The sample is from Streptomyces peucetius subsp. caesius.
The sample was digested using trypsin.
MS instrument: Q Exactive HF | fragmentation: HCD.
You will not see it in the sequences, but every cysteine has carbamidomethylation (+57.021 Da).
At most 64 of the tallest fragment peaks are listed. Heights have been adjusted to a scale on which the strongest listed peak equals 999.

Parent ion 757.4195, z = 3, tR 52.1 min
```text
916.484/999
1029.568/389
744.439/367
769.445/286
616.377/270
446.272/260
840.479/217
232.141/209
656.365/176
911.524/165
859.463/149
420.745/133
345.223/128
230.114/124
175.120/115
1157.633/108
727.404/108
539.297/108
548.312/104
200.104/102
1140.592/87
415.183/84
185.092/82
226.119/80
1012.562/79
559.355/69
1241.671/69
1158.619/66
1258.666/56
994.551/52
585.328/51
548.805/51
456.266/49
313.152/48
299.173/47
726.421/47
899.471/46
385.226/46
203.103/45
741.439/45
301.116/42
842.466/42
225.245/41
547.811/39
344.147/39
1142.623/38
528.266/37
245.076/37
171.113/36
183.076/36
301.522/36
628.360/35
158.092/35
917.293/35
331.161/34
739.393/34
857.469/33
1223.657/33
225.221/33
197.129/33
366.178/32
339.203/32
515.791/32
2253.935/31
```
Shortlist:
* KIDEVAIAATTQIGDQGLTLGR: 0.99
From protein: Acetyl-CoA C-acyltransferase (OGH68_29140, A0ABY6IDP4)
Position in protein: 54-75
Organism: Streptomyces peucetius
Marked peaks: {"175.120": "y(1)+", "232.141": "y(2)+", "345.223": "y(3)+", "446.272": "y(4)+", "559.355": "y(5)+", "616.377": "y(6)+", "744.439": "y(7)+", "859.463": "y(8)+", "916.484": "y(9)+", "1029.568": "y(10)+", "1157.633": "y(11)+", "1258.666": "y(12)+", "585.328": "b(5)+", "656.365": "b(6)+", "769.445": "b(7)+", "385.226": "b(7)++", "840.479": "b(8)+", "420.745": "b(8)++", "911.524": "b(9)+", "456.266": "b(9)++", "1012.562": "b(10)+", "1241.671": "b(12)+", "158.092": "y(1)-NH3+", "726.421": "y(7)-H2O+", "727.404": "y(7)-NH3+", "899.471": "y(9)-NH3+", "1140.592": "y(11)-NH3+", "339.203": "b(3)-H2O+", "994.551": "b(10)-H2O+", "548.312": "b(11)-H2O++", "548.805": "b(11)-NH3++", "1223.657": "b(12)-H2O+", "171.113": "internal VA", "185.092": "internal TT-H2O", "203.103": "internal TT", "230.114": "internal TQ", "245.076": "internal DE", "299.173": "internal QIG", "301.116": "internal GDQ", "313.152": "internal TTQ-H2O", "331.161": "internal TTQ", "344.147": "internal DEV", "415.183": "internal DEVA"}